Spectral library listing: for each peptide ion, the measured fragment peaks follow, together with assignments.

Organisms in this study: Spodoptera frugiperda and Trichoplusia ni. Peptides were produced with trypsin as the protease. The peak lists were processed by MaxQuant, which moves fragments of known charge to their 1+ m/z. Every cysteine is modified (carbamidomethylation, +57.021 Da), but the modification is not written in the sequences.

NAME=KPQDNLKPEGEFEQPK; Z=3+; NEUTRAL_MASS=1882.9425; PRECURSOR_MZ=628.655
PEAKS
110.072: 55
120.081: 56 = Imm-F
129.102: 791 = y1-H2O
130.086: 67 = y1-NH3
136.076: 59
147.113: 143 = y1
165.139: 48
175.119: 168
199.108: 93
200.102: 49
226.120: 83 = b4-H2O(2+)
226.155: 173 = b2
227.103: 91
244.166: 287 = y2
271.141: 45
272.172: 999
341.146: 62 = int. PQD
354.214: 56 = b3
355.196: 73 = y3-NH3
394.254: 61
413.168: 76 = int. PEGE
466.241: 526
568.273: 73 = int. PQDNL
583.283: 49 = b5
668.374: 45 = a6
679.345: 57 = b6-NH3
696.368: 155 = b6
737.411: 67
755.317: 48
817.338: 69
824.463: 54 = b7
834.399: 135 = y7
873.356: 95
909.369: 52
963.442: 75 = y8
1020.463: 110
1060.495: 345 = y9
1148.559: 79
1485.701: 74
1755.858: 76 = y15
Estimated probability: 0.99

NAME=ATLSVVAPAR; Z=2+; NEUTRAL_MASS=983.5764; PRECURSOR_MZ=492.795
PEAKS
110.072: 771
120.081: 602
129.102: 531
130.086: 232
131.082: 203
131.118: 213
133.043: 372
136.062: 251
136.076: 499
145.097: 211 = a2
147.113: 451
155.082: 171 = b2-H2O
173.092: 282 = b2
175.119: 547 = y1
199.181: 420
201.123: 177
217.134: 176
218.136: 177
242.150: 274
245.128: 344
246.130: 676
246.181: 207
247.184: 249
251.151: 244
268.166: 274 = b3-H2O
301.096: 209
326.182: 326 = y3-NH3
327.141: 539
343.206: 254 = y3
355.198: 192 = b4-H2O
414.246: 440 = y4
513.315: 999 = y5
553.310: 165
573.305: 436
612.383: 414 = y6
699.415: 910 = y7
743.405: 533
759.373: 347
767.376: 205
812.503: 221 = y8
Estimated probability: 0.99

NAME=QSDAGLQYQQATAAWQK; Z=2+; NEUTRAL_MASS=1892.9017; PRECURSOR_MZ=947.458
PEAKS
143.118: 432 = int. GL-CO
147.113: 168 = y1
159.092: 333 = Imm-W
159.112: 216
171.113: 333 = int. GL
216.098: 176 = b2
232.140: 234
240.134: 453
242.150: 188 = int. LQ
257.123: 186 = int. QQ
257.161: 270 = y2-H2O
258.145: 717 = y2-NH3
275.172: 348 = y2
313.114: 287 = b3-H2O
314.097: 241 = b3-NH3
315.142: 215
331.124: 270 = b3
385.135: 455 = b4-NH3
426.199: 187
442.156: 999 = b5-NH3
461.250: 557 = y3
520.230: 201
532.288: 432 = y4
554.258: 196 = b6-H2O
555.241: 253 = b6-NH3
591.267: 177
603.326: 317 = y5
704.375: 319 = y6
775.410: 302 = y7
886.442: 167 = y8-NH3
903.472: 172 = y8
911.327: 301
994.362: 193
1014.502: 190 = y9-NH3
1031.525: 173 = y9
1141.431: 216
1194.590: 342 = y10
1256.459: 171
1305.628: 166 = y11-NH3
1472.531: 279
Estimated probability: 0.99

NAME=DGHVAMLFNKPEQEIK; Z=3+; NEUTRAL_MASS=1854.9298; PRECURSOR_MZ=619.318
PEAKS
110.072: 746 = Imm-H
120.081: 688 = Imm-F
129.102: 999 = y1-H2O
130.086: 301 = y1-NH3
136.076: 76
147.113: 428 = y1
195.088: 70 = int. GH
200.139: 88
203.085: 106 = int. AM
209.092: 103 = int. PE-H2O
209.140: 77
226.119: 401
227.103: 99 = int. PE
228.135: 79
243.146: 97 = int. NK
258.109: 98 = int. EQ
260.197: 233 = y2
292.105: 155 = b3-H2O
310.115: 829 = b3
355.160: 192 = int. PEQ
381.189: 98 = a4
409.183: 289 = b4
447.221: 125
480.220: 423 = b5
484.203: 381 = int. PEQE
517.299: 84 = y4
569.292: 96
583.264: 103 = a6
597.286: 168 = b11-NH3(2+)
611.260: 410 = b6
615.292: 108
646.341: 74 = y5
696.349: 92 = a7
724.346: 372 = b7
728.371: 85
743.393: 868 = y6
832.416: 77
871.476: 69
1095.531: 168 = b10-H2O
1132.599: 79 = y9
Estimated probability: 0.99